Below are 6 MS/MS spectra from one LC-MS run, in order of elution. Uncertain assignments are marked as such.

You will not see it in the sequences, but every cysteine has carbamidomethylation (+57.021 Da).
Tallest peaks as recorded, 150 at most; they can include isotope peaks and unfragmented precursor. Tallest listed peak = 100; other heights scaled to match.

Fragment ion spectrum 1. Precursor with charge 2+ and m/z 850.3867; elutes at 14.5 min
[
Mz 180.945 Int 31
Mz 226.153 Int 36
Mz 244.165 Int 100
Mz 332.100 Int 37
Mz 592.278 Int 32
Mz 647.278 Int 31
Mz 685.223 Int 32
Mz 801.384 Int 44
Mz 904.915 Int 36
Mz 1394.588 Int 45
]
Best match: NGCQLEGPHS(ph)PAKPK [0.60]
Fragment annotation: 244.165 [y2] | 332.100 [b3] | 801.384 [precursor-H3PO4^2]

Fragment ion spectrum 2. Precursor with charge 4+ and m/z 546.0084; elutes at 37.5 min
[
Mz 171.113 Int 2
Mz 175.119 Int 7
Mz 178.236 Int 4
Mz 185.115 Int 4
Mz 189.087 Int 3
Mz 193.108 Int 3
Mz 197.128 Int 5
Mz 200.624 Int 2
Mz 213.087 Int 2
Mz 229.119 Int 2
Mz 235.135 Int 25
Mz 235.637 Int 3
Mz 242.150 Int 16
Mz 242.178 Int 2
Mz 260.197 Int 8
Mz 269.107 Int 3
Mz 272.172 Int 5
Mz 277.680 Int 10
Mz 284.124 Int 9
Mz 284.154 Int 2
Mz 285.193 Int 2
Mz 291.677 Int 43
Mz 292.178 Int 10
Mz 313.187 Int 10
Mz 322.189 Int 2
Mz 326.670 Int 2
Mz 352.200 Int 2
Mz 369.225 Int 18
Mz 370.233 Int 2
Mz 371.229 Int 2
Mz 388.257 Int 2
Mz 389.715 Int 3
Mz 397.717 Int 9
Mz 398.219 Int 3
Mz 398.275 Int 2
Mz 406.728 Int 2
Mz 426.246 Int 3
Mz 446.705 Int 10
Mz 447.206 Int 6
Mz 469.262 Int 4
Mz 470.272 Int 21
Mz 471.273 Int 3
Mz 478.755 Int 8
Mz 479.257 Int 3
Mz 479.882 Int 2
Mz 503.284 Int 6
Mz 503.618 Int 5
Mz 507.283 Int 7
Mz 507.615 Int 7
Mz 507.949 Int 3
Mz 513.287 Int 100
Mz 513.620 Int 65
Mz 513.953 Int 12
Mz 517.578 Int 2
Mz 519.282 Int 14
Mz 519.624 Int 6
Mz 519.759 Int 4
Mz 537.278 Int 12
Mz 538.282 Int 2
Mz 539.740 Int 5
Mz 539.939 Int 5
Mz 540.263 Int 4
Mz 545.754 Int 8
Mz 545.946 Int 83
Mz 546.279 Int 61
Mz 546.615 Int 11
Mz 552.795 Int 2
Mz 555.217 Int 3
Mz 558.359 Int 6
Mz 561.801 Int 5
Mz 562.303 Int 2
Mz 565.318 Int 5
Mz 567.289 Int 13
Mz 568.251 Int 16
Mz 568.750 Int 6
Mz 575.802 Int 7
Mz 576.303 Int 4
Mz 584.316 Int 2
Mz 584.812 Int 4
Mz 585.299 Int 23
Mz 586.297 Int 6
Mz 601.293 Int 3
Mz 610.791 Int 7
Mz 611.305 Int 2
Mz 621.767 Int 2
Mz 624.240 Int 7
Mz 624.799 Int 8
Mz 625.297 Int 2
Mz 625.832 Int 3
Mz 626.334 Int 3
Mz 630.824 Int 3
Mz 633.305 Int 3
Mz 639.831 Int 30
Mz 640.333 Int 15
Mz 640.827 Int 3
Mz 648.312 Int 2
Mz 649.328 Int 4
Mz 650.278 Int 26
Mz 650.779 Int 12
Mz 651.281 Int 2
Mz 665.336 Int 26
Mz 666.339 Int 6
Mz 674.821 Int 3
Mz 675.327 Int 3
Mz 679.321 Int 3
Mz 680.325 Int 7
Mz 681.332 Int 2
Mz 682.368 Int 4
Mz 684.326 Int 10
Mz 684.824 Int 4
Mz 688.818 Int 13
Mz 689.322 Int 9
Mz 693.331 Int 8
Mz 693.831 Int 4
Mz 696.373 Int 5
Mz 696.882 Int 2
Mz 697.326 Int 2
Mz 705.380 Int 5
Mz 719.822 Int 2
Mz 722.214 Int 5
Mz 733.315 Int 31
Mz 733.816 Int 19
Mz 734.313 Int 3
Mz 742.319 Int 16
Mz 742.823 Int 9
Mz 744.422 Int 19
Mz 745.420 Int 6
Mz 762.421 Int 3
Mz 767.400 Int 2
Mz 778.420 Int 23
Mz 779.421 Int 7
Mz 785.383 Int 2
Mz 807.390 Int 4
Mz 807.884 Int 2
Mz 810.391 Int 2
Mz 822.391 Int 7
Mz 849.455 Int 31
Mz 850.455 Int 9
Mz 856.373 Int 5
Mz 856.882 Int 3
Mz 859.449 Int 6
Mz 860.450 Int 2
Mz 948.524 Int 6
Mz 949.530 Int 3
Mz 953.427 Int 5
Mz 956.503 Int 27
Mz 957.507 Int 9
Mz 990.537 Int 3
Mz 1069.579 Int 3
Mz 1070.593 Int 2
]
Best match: SGGDTHS(ph)PPRGLGPSIDTPPR [0.75]; else SGGDT(ph)HSPPRGLGPSIDTPPR [0.10]; else S(ph)GGDTHSPPRGLGPSIDTPPR [0.05]
Protein match: SLIT-ROBO Rho GTPase-activating protein 3 (Srgap3, Q812A2)
Fragment annotation (first sequence): 175.119 [y1] | 185.115 [y3^2] | 269.107 [b6-H2O^2] | 272.172 [y2] | 352.200 [y3-NH3] | 369.225 [y3] | 470.272 [y4] | 471.273 [y4+i] | 555.217 [b6] | 567.289 [y5-H2O] | 585.299 [y5] | 586.297 [y5+i] | 601.293 [b13-H3PO4^2] | 611.305 [int. PSIDTP] | 621.767 [b12^2] | 624.240 [b7-H3PO4] | 650.278 [b13^2] | 650.779 [b13^2+i] | 651.281 [b13^2+2i] | 693.331 [b15-H3PO4^2] | 693.831 [b15-H3PO4^2+i] | 722.214 [b7] | 733.315 [b15-H2O^2] | 733.816 [b15-H2O^2+i] | 734.313 [b15-H2O^2+2i] | 742.319 [b15^2] | 742.823 [b15^2+i] | 767.400 [y7-H2O] | 807.390 [b17-H3PO4^2] | 856.373 [b17^2] | 856.882 [b17^2+i]
Probably co-isolated: AAVAIQSQFR (2+, m/z 545.80): 242.150 [b3] | 313.187 [b4] | 322.189 [y2] | 537.278 [y4] | 665.336 [y5] | 778.420 [y6] | 849.455 [y7] | 948.524 [y8]

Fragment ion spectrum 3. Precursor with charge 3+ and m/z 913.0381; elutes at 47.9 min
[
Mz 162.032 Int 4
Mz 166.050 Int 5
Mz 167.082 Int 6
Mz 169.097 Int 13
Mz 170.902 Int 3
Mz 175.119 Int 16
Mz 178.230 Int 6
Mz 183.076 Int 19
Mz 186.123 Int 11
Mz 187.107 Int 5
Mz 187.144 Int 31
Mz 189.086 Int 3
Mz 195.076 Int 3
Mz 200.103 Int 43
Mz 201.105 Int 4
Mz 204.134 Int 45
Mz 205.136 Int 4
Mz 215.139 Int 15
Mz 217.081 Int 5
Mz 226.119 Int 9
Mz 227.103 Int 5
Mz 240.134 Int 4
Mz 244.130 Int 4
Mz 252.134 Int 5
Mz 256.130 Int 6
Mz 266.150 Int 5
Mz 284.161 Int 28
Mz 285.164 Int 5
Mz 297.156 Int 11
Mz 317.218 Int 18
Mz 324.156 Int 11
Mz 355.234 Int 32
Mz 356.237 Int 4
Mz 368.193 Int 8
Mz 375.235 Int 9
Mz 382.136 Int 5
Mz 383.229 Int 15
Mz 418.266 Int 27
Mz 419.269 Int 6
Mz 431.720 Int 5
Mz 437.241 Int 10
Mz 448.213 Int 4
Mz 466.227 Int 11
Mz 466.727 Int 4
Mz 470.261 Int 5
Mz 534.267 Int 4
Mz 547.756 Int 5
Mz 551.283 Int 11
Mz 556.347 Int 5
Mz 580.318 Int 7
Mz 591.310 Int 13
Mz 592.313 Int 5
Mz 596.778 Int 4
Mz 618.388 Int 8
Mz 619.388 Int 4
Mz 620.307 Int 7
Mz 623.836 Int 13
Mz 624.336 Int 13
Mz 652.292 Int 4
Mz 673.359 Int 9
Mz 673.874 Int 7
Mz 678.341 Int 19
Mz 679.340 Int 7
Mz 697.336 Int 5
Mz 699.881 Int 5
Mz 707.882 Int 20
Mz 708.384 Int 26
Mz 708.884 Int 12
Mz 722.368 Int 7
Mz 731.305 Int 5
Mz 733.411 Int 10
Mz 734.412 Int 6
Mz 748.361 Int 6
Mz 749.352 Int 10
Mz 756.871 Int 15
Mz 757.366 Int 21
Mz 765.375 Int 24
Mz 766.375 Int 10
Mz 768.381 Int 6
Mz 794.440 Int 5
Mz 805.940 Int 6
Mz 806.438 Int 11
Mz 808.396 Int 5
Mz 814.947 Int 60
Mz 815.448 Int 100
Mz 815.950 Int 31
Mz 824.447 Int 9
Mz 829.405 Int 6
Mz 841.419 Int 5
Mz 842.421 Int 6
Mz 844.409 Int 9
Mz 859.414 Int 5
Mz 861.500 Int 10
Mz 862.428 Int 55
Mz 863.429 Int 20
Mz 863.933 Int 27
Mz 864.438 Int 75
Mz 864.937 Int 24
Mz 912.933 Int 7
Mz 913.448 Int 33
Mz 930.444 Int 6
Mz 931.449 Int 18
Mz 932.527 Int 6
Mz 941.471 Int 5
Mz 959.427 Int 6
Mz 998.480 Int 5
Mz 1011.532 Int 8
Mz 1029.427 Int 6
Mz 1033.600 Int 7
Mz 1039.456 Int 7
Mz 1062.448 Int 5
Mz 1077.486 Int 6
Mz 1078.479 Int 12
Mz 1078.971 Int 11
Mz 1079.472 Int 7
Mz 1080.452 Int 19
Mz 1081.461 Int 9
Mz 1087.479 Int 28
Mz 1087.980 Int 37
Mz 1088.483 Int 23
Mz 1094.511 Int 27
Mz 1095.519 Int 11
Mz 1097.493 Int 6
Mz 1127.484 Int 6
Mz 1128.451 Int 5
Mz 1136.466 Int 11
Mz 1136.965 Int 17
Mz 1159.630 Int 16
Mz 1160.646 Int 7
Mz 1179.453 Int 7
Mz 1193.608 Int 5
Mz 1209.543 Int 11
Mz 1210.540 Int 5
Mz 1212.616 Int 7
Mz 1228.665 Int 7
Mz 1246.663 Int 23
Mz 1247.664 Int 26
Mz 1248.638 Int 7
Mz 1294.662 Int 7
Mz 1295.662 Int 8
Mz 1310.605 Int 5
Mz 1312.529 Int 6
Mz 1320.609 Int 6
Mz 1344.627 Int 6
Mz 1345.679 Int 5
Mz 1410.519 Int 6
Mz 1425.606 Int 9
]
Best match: AQPAPPELNS(ph)ESEDYS(ph)PSSSETVR [0.70]; else AQPAPPELNSES(ph)EDYS(ph)PSSSETVR [0.25]
Protein match: Serine/threonine-protein kinase DCLK1 (Dclk1, Q9JLM8)
Fragment annotation (first sequence): 175.119 [y1] | 183.076 [b2-NH3] | 200.103 [b2] | 201.105 [b2+i] | 244.130 [y4-NH3^2] | 266.150 [int. PAP] | 297.156 [b3] | 324.156 [int. PPE] | 368.193 [b4] | 375.235 [y3] | 431.720 [y8^2] | 437.241 [int. PPEL] | 466.227 [y9-H3PO4^2] | 466.727 [y9-H3PO4^2+i] | 547.756 [y10-H3PO4^2] | 551.283 [int. PPELN] | 591.310 [y5] | 592.313 [y5+i] | 678.341 [y6] | 679.340 [y6+i] | 765.375 [y7] | 766.375 [y7+i] | 844.409 [y8-H2O] | 862.428 [y8] | 863.429 [y8+i] | 931.449 [y9-H3PO4] | 1029.427 [y9] | 1094.511 [y10-H3PO4] | 1095.519 [y10-H3PO4+i] | 1136.466 [y20-H3PO4^2] | 1136.965 [y20-H3PO4^2+i] | 1209.543 [y11-H3PO4] | 1210.540 [y11-H3PO4+i] | 1425.606 [y13-H3PO4]

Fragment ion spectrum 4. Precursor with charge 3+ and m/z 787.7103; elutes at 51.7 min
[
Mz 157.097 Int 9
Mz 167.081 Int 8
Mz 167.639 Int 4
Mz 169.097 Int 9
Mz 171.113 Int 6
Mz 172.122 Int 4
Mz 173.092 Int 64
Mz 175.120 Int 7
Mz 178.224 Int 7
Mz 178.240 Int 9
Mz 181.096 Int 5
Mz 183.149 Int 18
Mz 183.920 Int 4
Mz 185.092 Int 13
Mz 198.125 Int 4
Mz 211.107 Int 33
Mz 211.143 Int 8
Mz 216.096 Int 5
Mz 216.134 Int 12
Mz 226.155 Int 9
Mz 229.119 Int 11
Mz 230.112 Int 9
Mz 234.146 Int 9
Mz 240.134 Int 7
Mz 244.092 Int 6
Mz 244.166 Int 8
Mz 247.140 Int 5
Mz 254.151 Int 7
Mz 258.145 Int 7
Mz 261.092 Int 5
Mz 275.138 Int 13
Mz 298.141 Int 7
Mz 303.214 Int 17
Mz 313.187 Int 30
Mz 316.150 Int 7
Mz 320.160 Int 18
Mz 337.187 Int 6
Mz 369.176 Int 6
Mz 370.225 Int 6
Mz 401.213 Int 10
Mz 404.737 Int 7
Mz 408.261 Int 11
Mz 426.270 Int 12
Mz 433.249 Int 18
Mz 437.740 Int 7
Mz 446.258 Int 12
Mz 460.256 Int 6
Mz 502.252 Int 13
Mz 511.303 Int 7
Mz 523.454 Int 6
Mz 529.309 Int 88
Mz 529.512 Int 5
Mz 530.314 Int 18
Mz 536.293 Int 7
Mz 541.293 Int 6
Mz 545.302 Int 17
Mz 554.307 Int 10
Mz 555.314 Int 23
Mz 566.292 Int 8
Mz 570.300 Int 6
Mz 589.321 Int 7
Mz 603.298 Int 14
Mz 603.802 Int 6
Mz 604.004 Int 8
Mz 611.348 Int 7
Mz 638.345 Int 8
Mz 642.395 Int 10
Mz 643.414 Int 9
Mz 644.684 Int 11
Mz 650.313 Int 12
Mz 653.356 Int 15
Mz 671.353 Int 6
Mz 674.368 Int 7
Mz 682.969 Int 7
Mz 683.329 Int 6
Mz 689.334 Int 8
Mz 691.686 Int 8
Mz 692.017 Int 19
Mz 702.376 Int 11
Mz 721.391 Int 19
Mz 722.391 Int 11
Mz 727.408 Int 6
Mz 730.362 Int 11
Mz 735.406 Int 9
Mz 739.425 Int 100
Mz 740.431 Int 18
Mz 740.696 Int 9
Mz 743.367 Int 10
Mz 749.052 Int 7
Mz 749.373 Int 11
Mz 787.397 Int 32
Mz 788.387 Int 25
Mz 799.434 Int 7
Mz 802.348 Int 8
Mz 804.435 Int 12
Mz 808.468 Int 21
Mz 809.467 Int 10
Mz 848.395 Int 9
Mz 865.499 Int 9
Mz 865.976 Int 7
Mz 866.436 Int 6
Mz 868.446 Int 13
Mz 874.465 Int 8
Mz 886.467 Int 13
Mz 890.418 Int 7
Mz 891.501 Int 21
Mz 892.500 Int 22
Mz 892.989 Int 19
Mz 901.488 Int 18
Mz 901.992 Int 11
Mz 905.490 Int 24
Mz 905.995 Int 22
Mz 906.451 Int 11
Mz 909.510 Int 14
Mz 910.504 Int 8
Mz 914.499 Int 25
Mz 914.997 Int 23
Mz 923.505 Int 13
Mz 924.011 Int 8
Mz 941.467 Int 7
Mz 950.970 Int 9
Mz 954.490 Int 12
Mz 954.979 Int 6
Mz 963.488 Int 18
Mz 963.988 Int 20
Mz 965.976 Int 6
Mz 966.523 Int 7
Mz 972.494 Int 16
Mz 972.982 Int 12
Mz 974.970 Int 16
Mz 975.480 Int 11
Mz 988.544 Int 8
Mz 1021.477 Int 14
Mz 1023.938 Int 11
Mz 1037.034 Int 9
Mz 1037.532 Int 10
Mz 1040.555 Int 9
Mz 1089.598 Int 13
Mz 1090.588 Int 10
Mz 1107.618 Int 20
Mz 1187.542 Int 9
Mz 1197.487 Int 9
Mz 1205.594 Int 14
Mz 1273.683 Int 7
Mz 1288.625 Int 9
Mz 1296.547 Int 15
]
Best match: TAFPSKLETT(ph)PTTS(ph)PLPERK [0.95]
Modifications: phosphorylation on T10 and phosphorylation on S14
Calculated mass: 2360.1066 Da
Mass error: +1.0 ppm
Protein match: Leucine-rich repeat-containing protein 7 (Lrrc7, Q80TE7)
Fragment annotation: 173.092 [b2] | 303.214 [y2] | 313.187 [y5-NH3^2] | 320.160 [b3] | 370.225 [y6^2] | 404.737 [y7-H3PO4^2] | 426.270 [int. PSKL] | 437.740 [b8^2] | 460.256 [int. FPSK] | 511.303 [y4-H2O] | 529.309 [y4] | 530.314 [y4+i] | 554.307 [y10-H3PO4^2] | 555.314 [int. PSKLE] | 603.298 [y10^2] | 603.802 [y10^2+i] | 642.395 [y5] | 727.408 [b7-H2O] | 808.468 [y7-H3PO4] | 809.467 [y7-H3PO4+i] | 874.465 [b8] | 906.451 [y7] | 909.510 [y8-H3PO4] | 972.494 [y17-H3PO4^2] | 1021.477 [y17^2] | 1107.618 [y10-H3PO4] | 1205.594 [y10] | 1288.625 [y11-H3PO4]

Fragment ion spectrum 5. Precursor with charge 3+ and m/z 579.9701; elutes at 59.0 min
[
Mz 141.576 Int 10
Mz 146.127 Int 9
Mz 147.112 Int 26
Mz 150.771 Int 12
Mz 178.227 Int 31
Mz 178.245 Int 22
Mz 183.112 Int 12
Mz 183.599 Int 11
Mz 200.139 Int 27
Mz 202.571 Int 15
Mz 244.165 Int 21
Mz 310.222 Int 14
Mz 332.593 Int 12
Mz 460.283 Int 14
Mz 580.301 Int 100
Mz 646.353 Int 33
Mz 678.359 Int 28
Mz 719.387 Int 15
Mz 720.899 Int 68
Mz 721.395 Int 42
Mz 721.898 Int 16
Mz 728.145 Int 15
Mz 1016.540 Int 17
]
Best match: AKLS(ph)ELNQKWEALK [0.90]
Modifications: phosphorylation on S4
Calculated mass: 1736.8862 Da
Mass error: +1.3 ppm
Protein match: Spectrin alpha chain, non-erythrocytic 1 (Sptan1, P16546)
Fragment annotation: 147.112 [y1] | 183.112 [b2-NH3] | 200.139 [b2] | 460.283 [y4] | 646.353 [y5] | 720.899 [y12-H3PO4^2] | 721.395 [y12-H3PO4^2+i] | 721.898 [y12-H3PO4^2+2i] | 1016.540 [y8]

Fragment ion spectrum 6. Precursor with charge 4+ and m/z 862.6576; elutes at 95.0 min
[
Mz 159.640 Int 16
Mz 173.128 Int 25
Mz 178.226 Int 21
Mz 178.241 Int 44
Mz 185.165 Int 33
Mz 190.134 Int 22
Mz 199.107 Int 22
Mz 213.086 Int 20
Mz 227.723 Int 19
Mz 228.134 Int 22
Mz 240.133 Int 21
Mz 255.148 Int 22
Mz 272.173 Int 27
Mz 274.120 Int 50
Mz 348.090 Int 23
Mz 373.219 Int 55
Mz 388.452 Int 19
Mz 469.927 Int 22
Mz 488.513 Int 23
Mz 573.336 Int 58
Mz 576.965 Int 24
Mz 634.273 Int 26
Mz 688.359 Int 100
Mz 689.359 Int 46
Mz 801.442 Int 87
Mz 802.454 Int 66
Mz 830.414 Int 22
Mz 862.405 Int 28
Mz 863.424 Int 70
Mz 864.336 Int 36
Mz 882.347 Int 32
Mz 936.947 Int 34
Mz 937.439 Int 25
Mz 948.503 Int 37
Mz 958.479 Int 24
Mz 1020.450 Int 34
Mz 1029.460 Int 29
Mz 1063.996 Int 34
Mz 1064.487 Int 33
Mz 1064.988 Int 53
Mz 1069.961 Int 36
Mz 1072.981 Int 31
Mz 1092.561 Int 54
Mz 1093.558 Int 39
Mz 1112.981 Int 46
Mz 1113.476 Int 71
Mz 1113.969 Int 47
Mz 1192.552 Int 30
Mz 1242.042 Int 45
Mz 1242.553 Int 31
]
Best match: RGS(ph)WDSLPDTSSTDRLDSVSIGSFLDTVTPR [0.55]; else RGSWDS(ph)LPDTSSTDRLDSVSIGSFLDTVTPR [0.30]
Protein match: Leucine rich adaptor protein 1 (Lurap1, Q9D6I9)
Fragment annotation (first sequence): 199.107 [int. TP] | 213.086 [int. PD] | 228.134 [y4-NH3^2] | 255.148 [y2-NH3] | 272.173 [y2] | 373.219 [y3] | 573.336 [y5] | 688.359 [y6] | 689.359 [y6+i] | 801.442 [y7] | 864.336 [b7-H2O] | 882.347 [b7] | 948.503 [y8] | 1029.460 [b19-H3PO4^2] | 1069.961 [b19-NH3^2] | 1072.981 [b20-H3PO4^2] | 1092.561 [y10] | 1093.558 [y10+i] | 1112.981 [b20-H2O^2] | 1113.476 [b20-NH3^2] | 1113.969 [b20-NH3^2+i] | 1242.042 [b23-NH3^2] | 1242.553 [b23-NH3^2+i]

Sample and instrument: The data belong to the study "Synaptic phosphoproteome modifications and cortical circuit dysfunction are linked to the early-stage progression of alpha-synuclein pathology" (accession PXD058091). Organism: Mus musculus. Cleaved with trypsin. Instrument and fragmentation method: Orbitrap Fusion Lumos, HCD.